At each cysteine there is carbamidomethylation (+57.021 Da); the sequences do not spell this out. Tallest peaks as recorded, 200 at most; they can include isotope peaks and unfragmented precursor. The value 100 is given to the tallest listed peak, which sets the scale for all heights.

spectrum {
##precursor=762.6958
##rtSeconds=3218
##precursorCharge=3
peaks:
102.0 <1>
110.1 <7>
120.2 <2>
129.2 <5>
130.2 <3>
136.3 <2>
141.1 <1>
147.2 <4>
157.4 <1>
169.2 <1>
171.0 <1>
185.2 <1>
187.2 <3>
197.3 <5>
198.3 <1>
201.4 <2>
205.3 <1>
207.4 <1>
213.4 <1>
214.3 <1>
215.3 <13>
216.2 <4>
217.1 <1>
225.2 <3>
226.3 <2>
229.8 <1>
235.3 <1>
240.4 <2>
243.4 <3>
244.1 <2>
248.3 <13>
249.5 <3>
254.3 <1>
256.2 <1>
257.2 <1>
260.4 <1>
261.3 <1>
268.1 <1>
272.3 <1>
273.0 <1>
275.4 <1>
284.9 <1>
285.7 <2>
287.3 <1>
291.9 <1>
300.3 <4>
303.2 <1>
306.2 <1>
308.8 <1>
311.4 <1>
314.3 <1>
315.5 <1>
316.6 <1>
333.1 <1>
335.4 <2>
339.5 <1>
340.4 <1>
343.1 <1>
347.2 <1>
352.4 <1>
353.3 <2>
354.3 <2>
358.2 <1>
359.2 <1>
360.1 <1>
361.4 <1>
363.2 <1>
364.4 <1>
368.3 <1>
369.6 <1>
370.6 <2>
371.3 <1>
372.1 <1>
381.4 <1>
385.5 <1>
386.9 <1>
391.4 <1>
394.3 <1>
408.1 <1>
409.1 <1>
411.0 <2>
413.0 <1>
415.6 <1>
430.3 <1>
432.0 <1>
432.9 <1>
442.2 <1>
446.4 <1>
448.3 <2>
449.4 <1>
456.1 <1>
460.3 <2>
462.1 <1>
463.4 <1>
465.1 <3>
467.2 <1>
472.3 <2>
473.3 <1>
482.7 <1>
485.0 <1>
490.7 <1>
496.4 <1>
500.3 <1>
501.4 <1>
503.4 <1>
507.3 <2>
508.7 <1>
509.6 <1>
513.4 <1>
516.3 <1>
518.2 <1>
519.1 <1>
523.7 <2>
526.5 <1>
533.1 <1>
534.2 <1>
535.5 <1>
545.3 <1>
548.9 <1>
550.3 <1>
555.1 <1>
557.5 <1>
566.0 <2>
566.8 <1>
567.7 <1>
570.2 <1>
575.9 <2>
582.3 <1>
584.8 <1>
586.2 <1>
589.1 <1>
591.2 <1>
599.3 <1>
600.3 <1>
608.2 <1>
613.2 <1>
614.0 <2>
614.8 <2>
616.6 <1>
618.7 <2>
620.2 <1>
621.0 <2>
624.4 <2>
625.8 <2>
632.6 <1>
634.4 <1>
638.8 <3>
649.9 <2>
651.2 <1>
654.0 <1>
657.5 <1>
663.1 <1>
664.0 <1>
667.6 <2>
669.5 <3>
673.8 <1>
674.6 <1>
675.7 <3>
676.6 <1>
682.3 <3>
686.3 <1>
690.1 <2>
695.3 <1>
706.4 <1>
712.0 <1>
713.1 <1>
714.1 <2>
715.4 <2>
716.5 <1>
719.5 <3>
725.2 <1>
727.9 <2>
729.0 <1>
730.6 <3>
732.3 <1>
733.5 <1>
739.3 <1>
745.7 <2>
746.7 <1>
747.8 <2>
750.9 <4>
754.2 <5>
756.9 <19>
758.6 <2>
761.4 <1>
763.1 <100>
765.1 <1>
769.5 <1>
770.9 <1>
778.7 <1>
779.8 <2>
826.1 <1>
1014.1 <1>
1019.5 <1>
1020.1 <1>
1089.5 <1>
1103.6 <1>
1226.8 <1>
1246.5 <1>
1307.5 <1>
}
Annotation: y1 +K at 147.2, y2 +T at 248.3, y3 +D at 363.2, y5²⁺ +HV at 300.3, y10²⁺ at 566.0, y13²⁺ +TID at 730.6, b2 +EL at 243.4, y1-H2O at 129.2, b2-H2O at 225.2, b3-H2O at 354.3, a2 at 215.3, immonium H at 110.1, immonium F at 120.2
Sequence: ELEGLFHTIDSDNTNHVDTK isolated at M+1
Chance of being right: 60%

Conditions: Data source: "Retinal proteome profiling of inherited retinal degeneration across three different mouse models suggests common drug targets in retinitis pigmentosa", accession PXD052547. The sample originates from Mus musculus. Conditions of this sample: material: retina; genotype: RhoP23H/WT heterozygous; health: retinitis pigmentosa model (autosomal dominant). Digestion enzyme: trypsin. Spectra from Orbitrap Fusion Lumos, fragmentation method HCD. The fragment scans are low resolution (about ±0.5 m/z).